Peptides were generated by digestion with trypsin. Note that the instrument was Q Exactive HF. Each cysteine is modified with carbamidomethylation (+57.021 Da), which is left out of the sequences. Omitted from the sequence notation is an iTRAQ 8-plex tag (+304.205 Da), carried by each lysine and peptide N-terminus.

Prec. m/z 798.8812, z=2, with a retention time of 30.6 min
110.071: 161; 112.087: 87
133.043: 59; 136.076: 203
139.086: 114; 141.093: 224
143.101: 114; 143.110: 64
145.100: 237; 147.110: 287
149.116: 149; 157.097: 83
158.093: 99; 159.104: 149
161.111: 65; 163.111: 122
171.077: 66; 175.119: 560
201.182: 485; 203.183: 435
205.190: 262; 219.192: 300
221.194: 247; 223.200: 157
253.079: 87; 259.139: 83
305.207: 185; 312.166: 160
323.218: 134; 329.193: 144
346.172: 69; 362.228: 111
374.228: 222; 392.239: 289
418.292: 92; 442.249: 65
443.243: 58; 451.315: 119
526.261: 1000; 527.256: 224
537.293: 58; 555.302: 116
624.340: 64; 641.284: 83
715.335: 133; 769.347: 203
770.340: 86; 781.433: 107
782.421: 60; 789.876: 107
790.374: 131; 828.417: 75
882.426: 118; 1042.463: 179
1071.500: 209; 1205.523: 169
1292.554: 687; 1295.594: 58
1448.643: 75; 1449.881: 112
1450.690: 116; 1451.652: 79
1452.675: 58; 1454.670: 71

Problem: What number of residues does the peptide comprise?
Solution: A total of 11 residues.

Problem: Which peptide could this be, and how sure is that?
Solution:
* SYCLGADYSTR, 0.99

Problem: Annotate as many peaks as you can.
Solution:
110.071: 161 ?; 112.087: 87 immonium R-NH3
133.043: 59 immonium C(cam); 136.076: 203 immonium Y
139.086: 114 ?; 141.093: 224 ?
143.101: 114 ?; 143.110: 64 ?
145.100: 237 ?; 147.110: 287 ?
149.116: 149 ?; 157.097: 83 ?
158.093: 99 y1-NH3; 159.104: 149 ?
161.111: 65 ?; 163.111: 122 ?
171.077: 66 ?; 175.119: 560 y1
201.182: 485 ?; 203.183: 435 ?
205.190: 262 ?; 219.192: 300 ?
221.194: 247 ?; 223.200: 157 ?
253.079: 87 ?; 259.139: 83 y2-NH3
305.207: 185 ?; 312.166: 160 ?
323.218: 134 ?; 329.193: 144 ?
346.172: 69 y3-NH3; 362.228: 111 ?
374.228: 222 ?; 392.239: 289 b1
418.292: 92 ?; 442.249: 65 ?
443.243: 58 ?; 451.315: 119 ?
526.261: 1000 y4; 527.256: 224 ?
537.293: 58 b2-H2O; 555.302: 116 b2
624.340: 64 ?; 641.284: 83 y5
715.335: 133 b3; 769.347: 203 y7
770.340: 86 ?; 781.433: 107 ?
782.421: 60 ?; 789.876: 107 parent-H2O++
790.374: 131 parent-NH3++; 828.417: 75 b4
882.426: 118 y8; 1042.463: 179 y9
1071.500: 209 b7; 1205.523: 169 y10
1292.554: 687 ?; 1295.594: 58 ?
1448.643: 75 ?; 1449.881: 112 ?
1450.690: 116 ?; 1451.652: 79 ?
1452.675: 58 ?; 1454.670: 71 ?

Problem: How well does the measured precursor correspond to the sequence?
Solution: The theoretical m/z is 798.8851, which gives an error of -4.9 ppm.

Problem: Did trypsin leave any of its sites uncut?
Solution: No missed sites.